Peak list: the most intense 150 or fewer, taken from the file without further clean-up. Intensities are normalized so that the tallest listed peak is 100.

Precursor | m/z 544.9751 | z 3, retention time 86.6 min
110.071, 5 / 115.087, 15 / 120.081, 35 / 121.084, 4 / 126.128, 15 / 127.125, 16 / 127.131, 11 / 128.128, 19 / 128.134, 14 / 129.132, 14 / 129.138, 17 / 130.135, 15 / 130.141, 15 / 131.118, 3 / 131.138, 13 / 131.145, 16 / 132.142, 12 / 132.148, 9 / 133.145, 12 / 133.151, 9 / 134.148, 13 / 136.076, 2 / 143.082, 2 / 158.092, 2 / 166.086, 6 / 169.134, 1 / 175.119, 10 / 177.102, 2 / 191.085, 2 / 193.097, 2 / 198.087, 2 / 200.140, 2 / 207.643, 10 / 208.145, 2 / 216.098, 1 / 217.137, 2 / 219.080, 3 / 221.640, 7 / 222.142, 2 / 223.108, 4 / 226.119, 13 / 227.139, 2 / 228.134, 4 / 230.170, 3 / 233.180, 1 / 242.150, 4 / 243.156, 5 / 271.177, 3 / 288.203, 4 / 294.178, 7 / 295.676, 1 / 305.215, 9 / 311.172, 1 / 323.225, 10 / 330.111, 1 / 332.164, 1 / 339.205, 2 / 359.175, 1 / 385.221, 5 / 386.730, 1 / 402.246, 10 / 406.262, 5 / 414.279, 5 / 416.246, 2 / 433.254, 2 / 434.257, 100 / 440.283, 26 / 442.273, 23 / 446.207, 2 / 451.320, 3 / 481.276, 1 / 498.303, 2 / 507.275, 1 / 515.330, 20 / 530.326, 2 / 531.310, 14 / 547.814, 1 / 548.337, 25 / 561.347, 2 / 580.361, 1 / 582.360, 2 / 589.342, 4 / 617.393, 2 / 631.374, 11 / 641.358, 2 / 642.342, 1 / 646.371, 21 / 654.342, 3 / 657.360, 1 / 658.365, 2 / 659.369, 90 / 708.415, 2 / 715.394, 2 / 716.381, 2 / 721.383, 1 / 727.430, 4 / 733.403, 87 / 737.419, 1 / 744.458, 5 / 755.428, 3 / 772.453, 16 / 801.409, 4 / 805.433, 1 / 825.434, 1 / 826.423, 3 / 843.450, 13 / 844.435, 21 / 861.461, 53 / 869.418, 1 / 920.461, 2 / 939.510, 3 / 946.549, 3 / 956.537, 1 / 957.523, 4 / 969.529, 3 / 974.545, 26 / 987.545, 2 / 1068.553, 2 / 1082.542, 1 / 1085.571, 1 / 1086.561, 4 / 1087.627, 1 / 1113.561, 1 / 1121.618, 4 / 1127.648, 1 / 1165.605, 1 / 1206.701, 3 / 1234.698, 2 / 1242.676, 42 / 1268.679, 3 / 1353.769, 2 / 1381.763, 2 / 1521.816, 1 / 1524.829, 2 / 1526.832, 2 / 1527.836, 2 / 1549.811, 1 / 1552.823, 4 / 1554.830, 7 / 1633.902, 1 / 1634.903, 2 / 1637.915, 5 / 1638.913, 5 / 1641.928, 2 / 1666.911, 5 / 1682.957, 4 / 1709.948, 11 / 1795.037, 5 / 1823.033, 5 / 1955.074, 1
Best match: (tmtpro)-EPQLQSMLNLR [99%]
Formula: C64[13C]7H122N18[15N]2O21S
Matched intensity: 66%
Backbone bonds with an ion: 10 of 10
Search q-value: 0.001
From protein: Protein TANC1 (Tanc1, Q6F6B3)
Residues: 535-545
Species: Rattus norvegicus
Stretches of unproven order: none
Ion assignments:
mz,ion
126.128,tag reporter
127.125,tag reporter
127.131,tag reporter
128.128,tag reporter
128.134,tag reporter
129.132,tag reporter
129.138,tag reporter
130.135,tag reporter
130.141,tag reporter
131.138,tag reporter
131.145,tag reporter
132.142,tag reporter
132.148,tag reporter
133.145,tag reporter
133.151,tag reporter
134.148,tag reporter
158.092,y1-NH3
175.119,y1
191.085,int SM-CO
198.087,int QS-H2O
200.140,int LN-CO
216.098,int QS
219.080,int SM
226.119,int PQ
228.134,int LN
242.150,int QL
271.177,y2-NH3
288.203,y2
305.215,tag ion
332.164,int SML
339.205,int PQL
359.175,int MLN
385.221,y3-NH3
402.246,y3
406.262,a1
434.257,b1
446.207,int SMLN
498.303,y4-NH3
515.330,y4
531.310,b2
631.374,a3
641.358,b3-H2O
642.342,b3-NH3
646.371,y5
659.369,b3
715.394,y6-H2O
716.381,y6-NH3
733.403,y6
744.458,a4
755.428,b4-NH3
772.453,b4
843.450,y7-H2O
844.435,y7-NH3
861.461,y7
956.537,y8-H2O
957.523,y8-NH3
969.529,b6-H2O
974.545,y8
987.545,b6
1085.571,y9-NH3

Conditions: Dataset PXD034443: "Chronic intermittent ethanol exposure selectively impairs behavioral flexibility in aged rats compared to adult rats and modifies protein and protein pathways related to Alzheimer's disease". Organism: Rattus norvegicus. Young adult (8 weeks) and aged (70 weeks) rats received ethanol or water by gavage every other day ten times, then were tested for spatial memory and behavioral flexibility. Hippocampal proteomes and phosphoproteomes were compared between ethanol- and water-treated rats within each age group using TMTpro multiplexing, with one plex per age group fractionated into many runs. Proteins were cut into peptides with trypsin. The instrument used was Q Exactive HF.